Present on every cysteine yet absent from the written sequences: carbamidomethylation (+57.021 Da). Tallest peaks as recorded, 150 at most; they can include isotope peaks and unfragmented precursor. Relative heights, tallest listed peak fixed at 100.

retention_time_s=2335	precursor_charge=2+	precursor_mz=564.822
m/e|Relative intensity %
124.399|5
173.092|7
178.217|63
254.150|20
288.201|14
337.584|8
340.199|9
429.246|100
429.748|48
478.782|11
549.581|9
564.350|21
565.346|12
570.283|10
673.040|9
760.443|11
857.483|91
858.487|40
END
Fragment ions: {"173.092": "b2", "254.150": "b3-H2O", "288.201": "y2", "340.199": "PK(gg) internal", "429.246": "y6²⁺", "429.748": "y6²⁺ isotope", "478.782": "y7²⁺", "760.443": "y5", "857.483": "y6", "858.487": "y6 isotope"}
Peptide: ATVPK(gg)TEIR
ID confidence: high
Competing matches: -
Elemental formula: C48H85N15O16 | Intensity explained: 72% | Bond coverage: 4 of 8 | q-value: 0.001 | Protein: Small ribosomal subunit protein eS24 (RPS24, P62847) | Position in protein: 33-41 | Species: Homo sapiens | Measured neutral mass: 1127.629 Da

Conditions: Organism(s): Homo sapiens. The sample: strain: HEK293T; material: cells; genotype: mysterin RING finger and ATPase mutant (H4014N/K2426A/K2775A) overexpression; extract: K-ε-GG ubiquitin remnant peptide enrichment. Digestion of the proteins employed trypsin. Spectra from Orbitrap Fusion Lumos, fragmentation method HCD.